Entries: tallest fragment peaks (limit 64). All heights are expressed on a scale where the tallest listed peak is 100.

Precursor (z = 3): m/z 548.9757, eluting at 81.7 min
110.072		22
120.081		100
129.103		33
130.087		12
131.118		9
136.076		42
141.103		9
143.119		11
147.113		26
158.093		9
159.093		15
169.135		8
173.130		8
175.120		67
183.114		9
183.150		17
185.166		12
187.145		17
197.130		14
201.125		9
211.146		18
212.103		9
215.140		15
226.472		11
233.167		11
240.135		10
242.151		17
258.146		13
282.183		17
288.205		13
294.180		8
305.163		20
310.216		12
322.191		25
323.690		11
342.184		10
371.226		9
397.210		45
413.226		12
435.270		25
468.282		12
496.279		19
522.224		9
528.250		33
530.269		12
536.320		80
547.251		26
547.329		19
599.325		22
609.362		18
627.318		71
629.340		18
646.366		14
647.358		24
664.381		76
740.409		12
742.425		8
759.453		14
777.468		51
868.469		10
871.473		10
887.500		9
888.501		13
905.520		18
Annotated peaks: y1 175.120, y2 322.191, y3 435.270, y4 536.320, y5 664.381, y6 777.468, y7 905.520, b3 342.184, b4 413.226, b5 528.250, b6 627.318, b7 740.409, b8 868.469, y1-NH3 158.093, y2-NH3 305.163, y5-H2O 646.366, y5-NH3 647.358, y5-H2O^2 323.690, y6-H2O 759.453, y7-H2O 887.500, y7-NH3 888.501, a6 599.325, internal PL-CO 183.150, internal TI-CO 187.145, internal TI-H2O 197.130, internal PL 211.146, internal TI 215.140, internal LQ 242.151, internal PLA 282.183, internal PLAD 397.210, internal PLADV 496.279, internal PLADVL 609.362, imm F 120.081
Candidates, best first:
* MPLADVLQLQTIFR (almost certain)
Modified residues: none; Chemical formula: C75H125N19O20S; Monoisotopic mass: 1643.9069 Da; Mass error: -1.0 ppm; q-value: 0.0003; Order not shown by the fragments: M1-L3

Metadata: Cleaved with trypsin. The experiment used HCD for fragmentation.